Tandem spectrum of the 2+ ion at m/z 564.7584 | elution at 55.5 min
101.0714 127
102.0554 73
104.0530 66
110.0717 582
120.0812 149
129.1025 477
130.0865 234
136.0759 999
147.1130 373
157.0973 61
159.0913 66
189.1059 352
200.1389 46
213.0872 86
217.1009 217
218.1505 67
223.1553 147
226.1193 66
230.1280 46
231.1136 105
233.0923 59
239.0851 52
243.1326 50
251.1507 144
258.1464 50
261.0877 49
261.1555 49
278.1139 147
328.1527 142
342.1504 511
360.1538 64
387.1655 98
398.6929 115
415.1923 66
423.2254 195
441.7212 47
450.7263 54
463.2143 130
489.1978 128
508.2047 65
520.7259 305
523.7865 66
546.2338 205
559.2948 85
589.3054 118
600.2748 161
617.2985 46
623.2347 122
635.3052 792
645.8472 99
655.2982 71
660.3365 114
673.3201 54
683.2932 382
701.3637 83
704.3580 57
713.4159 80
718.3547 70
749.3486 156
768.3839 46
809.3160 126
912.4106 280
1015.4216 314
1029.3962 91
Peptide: LCYNPDFEK (prob. 0.99)
Error: +5.8 ppm
Cleavages seen: 6 of 8
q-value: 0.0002
Order not shown by the fragments: P5-D6, F7-E8
Ions assigned:
* 102.0554 = immonium E
* 120.0812 = immonium F
* 129.1025 = y1-H2O+
* 130.0865 = y1-NH3+
* 136.0759 = immonium Y
* 147.1130 = y1+
* 189.1059 = a2+
* 213.0872 = int(PD)
* 217.1009 = b2+
* 258.1464 = y2-H2O+
* 278.1139 = int(YN)
* 360.1538 = int(PDF)
* 423.2254 = y3+
* 489.1978 = int(PDFE)
* 617.2985 = y5-H2O+
* 635.3052 = y5+
* 749.3486 = y6+
* 912.4106 = y7+
* 1015.4216 = y8+

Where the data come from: Sample species: Mus musculus. Experimental condition: strain: C57BL/10J; extract: SDS lysate, MED FASP LysC and trypsin digest. Enzymatic digestion was performed using trypsin. Run on Q Exactive HF, fragmented with HCD.